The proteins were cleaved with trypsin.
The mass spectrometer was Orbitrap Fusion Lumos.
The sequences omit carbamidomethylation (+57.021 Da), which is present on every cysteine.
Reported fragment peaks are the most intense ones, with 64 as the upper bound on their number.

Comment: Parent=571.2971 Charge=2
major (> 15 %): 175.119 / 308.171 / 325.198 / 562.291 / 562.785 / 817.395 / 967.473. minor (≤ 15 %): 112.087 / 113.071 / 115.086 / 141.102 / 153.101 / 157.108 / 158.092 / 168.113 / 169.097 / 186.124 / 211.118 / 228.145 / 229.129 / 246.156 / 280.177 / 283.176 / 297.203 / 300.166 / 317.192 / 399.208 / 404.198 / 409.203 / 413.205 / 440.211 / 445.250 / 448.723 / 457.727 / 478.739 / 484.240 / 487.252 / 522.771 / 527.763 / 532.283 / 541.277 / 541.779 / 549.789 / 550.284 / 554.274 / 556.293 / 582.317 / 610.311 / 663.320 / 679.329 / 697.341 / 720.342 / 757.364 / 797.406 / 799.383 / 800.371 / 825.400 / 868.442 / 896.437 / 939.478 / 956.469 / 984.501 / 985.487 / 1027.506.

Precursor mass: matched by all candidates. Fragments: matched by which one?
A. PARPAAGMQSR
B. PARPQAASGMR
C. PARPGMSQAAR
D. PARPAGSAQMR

PARPGMSQAAR, labeled C.

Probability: 99%
Matched peaks: R-NH3 immonium (112.087), a2 (141.102), y1-H2O (157.108), y1-NH3 (158.092), b2 (169.097), y1 (175.119), y2-H2O (228.145), y2-NH3 (229.129), y2 (246.156), a3 (297.203), y3-NH3 (300.166), b3-NH3 (308.171), y3 (317.192), b3 (325.198), b8-H2O++ (404.198), y8++ (409.203), b8++ (413.205), b9-NH3++ (440.211), y4 (445.250), b9++ (448.723), y9-NH3++ (478.739), b10++ (484.240), y9++ (487.252), y10++ (522.771), y5 (532.283), parent-H2O++ (562.291), parent-NH3++ (562.785), a6 (582.317), b6 (610.311), y6 (663.320), b7-H2O (679.329), b7 (697.341), y7 (720.342), a8 (797.406), y8-H2O (799.383), y8-NH3 (800.371), y8 (817.395), b8 (825.400), a9 (868.442), b9 (896.437), a10 (939.478), y9-NH3 (956.469), b10 (967.473), y10-NH3 (1027.506)